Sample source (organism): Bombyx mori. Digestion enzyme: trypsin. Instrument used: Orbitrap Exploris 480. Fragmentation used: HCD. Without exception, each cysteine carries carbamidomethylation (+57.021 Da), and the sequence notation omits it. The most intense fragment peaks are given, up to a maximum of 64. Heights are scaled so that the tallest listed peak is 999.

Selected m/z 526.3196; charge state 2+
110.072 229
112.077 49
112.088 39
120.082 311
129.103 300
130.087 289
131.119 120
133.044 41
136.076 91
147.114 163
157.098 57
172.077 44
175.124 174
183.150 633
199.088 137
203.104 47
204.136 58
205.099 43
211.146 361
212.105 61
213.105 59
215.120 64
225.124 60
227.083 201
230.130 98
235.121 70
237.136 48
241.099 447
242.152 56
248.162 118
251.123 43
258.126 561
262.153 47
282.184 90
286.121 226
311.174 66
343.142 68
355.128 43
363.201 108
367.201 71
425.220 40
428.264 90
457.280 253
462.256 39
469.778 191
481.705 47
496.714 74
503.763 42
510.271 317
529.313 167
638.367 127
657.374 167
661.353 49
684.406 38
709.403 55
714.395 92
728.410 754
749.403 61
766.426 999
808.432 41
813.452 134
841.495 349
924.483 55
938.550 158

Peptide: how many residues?
Number of residues: 10.

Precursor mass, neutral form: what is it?
First m/z − 1.00728, then × 2: 1050.625 Da.

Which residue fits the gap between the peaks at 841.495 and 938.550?
Observed 97.055, residue mass 97.053, matched to proline (P).

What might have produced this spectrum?
IPIAQTGPVR (near certain)

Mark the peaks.
428.264: y(4), 529.313: y(5) +T, 657.374: y(6) +Q, 728.410: y(7) +A, 841.495: y(8) +I, 938.550: y(9) +P, 469.778: y(9)²⁺, 211.146: b(2) +IP, 183.150: a(2), 282.184: int. PIA, 112.088: imm. R-NH3

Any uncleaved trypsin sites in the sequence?
It has none.

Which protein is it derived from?
Heat shock protein hsp 19.9 (Hsp19.9, Q5R1P7), residues 156 to 165.